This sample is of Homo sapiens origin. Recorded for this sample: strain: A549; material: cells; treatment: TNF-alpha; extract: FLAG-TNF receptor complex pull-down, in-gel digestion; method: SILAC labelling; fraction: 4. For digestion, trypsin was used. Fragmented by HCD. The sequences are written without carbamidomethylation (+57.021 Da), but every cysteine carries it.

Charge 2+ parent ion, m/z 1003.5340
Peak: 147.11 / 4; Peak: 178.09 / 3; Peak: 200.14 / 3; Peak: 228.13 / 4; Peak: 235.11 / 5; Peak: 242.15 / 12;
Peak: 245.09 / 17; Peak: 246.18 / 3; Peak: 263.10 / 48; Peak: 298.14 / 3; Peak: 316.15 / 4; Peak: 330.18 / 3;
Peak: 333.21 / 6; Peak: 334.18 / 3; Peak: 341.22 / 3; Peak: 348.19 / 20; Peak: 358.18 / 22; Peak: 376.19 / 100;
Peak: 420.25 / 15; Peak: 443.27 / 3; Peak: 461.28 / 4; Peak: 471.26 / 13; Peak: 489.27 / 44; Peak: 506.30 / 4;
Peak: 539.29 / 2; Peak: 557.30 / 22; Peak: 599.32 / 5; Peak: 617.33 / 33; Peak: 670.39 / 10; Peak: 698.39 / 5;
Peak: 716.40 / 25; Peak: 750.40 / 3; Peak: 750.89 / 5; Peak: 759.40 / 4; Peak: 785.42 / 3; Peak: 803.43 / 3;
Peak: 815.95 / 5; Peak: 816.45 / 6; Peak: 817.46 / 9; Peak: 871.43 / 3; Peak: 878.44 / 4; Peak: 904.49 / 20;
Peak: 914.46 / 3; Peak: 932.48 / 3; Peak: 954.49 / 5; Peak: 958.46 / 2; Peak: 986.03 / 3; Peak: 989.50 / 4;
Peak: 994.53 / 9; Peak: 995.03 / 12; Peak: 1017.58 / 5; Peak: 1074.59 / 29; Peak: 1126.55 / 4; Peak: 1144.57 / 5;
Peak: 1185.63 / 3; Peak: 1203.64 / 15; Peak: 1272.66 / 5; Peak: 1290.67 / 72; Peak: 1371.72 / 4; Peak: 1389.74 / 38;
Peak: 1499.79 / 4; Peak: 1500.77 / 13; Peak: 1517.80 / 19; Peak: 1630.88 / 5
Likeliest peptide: (+42.01)-YGLLQVSEGLSFLHSSVK 0.99
Mods: acetylation on the N-terminus
Elemental formula: C92H144N22O28
Theoretical neutral mass: 2005.0520 Da
Mass error: +0.7 ppm
Intensity explained: 95%
Bond coverage: 16 of 17
Protein: SCY1-like protein 2 (SCYL2, Q6P3W7)
Protein's organism: Homo sapiens
Fragment annotation: 147.11 [y1], 178.09 [a1], 200.14 [internal QV-CO], 228.13 [internal QV], 235.11 [a2], 242.15 [internal LQ], 245.09 [b2-H2O], 246.18 [y2], 263.10 [b2], 298.14 [internal VSE-H2O], 316.15 [internal VSE], 333.21 [y3], 341.22 [internal LQV], 348.19 [a3], 358.18 [b3-H2O], 376.19 [b3], 420.25 [y4], 461.28 [a4], 471.26 [b4-H2O], 489.27 [b4], 539.29 [y5-H2O], 557.30 [y5], 599.32 [b5-H2O], 617.33 [b5], 670.39 [y6], 698.39 [b6-H2O], 716.40 [b6], 750.40 [y14-H2O^2], 750.89 [y14-NH3^2], 759.40 [y14^2], 785.42 [b7-H2O], 803.43 [b7], 815.95 [y15^2], 816.45 [y15^2 iso1], 817.46 [y7], 904.49 [y8], 914.46 [b8-H2O], 932.48 [b8], 989.50 [b9], 994.53 [precursor-H2O^2], 995.03 [precursor-NH3^2], 1017.58 [y9], 1074.59 [y10], 1185.63 [y11-H2O], 1203.64 [y11], 1272.66 [y12-H2O], 1290.67 [y12], 1371.72 [y13-H2O], 1389.74 [y13], 1499.79 [y14-H2O], 1500.77 [y14-NH3], 1517.80 [y14], 1630.88 [y15]